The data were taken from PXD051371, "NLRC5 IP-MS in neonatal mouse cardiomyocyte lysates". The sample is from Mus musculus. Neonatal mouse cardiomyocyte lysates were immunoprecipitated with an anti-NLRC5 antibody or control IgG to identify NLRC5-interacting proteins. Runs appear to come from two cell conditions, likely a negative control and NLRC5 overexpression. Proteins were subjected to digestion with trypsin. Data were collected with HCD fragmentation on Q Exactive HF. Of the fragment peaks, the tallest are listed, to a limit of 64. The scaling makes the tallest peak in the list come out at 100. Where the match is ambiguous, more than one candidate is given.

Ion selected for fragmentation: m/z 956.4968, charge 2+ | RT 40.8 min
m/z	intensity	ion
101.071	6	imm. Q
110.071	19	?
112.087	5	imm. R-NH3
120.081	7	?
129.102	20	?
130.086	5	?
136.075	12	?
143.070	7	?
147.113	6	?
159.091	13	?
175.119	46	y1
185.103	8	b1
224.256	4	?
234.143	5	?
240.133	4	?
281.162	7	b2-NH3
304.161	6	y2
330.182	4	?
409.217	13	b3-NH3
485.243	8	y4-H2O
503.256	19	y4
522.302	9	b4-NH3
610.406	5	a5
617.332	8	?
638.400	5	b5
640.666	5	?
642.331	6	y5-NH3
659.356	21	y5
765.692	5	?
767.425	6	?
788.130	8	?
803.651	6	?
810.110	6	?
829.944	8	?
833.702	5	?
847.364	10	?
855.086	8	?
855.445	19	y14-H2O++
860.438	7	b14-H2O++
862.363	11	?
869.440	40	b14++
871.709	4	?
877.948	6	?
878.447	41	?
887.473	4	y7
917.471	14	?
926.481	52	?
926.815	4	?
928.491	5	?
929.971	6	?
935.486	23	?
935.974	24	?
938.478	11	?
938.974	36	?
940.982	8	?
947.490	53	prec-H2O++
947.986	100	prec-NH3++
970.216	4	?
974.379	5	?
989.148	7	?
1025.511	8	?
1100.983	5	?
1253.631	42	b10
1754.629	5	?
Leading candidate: (+27.99)-RIQLVEEELDRAQER
Confidence in the match: 0.85
Also possible: other (0.15)
Calculated mass: 1910.9810 Da; Mass error: -1.0 ppm; Intensity explained: 49%; Bonds covered: 7 of 14; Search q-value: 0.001; Order not shown by the fragments: I2-V5, L9-D10, A12-Q13